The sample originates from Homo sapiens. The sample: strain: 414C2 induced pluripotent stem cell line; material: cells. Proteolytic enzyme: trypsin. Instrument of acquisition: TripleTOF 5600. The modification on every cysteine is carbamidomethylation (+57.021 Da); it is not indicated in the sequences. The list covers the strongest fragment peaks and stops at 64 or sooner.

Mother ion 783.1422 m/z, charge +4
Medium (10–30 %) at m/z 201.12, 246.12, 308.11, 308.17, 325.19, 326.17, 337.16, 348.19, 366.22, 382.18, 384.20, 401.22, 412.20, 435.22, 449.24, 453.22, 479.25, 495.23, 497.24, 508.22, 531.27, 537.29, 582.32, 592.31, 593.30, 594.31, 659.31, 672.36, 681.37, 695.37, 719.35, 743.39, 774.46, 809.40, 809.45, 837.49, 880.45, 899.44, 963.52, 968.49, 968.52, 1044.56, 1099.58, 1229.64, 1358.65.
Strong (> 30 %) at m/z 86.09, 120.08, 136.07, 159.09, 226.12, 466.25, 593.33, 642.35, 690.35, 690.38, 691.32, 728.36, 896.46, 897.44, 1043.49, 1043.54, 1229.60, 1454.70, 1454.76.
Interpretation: SLFCLPTGGPSLASSAEPQWFSNTGAPGHR
Estimated confidence: 0.90
Could also be: none
Chemical formula: C138H205N39O43S | Calculated mass: 3128.4774 Da | Intensity explained: 28% | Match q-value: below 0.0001 | Protein's organism: Homo sapiens | Observed mass: 3128.540 Da
Peak identities:
86.09  immonium L/I
201.12  b2
226.12  internal-GAP
348.19  b3
412.20  internal-PQW
453.22  y12³⁺
466.25  y4
508.22  b4
537.29  y5
594.31  y6
695.37  y7
719.35  y13-NH3²⁺
809.40  y8
1043.49  y10
1229.60  y11
1454.70  y13